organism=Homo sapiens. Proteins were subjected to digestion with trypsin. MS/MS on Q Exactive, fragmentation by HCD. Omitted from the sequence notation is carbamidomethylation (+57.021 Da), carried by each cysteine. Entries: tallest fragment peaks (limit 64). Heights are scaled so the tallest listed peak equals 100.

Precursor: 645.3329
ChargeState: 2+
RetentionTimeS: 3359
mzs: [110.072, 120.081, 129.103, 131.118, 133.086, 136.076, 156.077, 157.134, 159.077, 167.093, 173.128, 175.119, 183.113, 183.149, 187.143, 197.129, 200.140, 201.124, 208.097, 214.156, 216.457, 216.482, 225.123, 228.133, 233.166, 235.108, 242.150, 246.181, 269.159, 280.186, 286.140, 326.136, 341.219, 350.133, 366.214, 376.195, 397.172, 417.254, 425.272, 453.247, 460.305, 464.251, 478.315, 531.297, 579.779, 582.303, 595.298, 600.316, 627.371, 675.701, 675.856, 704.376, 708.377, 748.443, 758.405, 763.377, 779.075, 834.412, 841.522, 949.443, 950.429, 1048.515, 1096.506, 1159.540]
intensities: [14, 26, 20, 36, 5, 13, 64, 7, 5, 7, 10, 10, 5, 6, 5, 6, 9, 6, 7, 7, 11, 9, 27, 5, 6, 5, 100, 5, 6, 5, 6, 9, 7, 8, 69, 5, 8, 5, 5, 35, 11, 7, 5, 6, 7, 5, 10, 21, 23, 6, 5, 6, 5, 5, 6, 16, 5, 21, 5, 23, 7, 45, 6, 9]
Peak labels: 156.077 y1; 269.159 y2; 366.214 y3; 453.247 y4; 600.316 y5; 763.377 y6; 834.412 y7; 949.443 y8; 1048.515 y9; 242.150 b2; 341.219 b3; 582.303 y5-H2O; 1159.540 y10-NH3; 579.779 y10-H2O++; 225.123 b2-NH3; 214.156 a2; 200.140 int QV-CO; 228.133 int QV; 235.108 int AY; 286.140 int VDA; 350.133 int DAY; 110.072 H immonium; 120.081 F immonium; 136.076 Y immonium
Candidates, best first: {"IQVDAYFSPIH": "near certain"}
PTMs: none
Elemental formula: C61H88N14O17
Theoretical neutral mass: 1288.6452 Da
Precursor error: +4.7 ppm
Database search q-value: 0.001
Measured neutral mass: 1288.651 Da
Peptide ends: one end was not made by the enzyme
Order not fixed by the main ion series: I1-Q2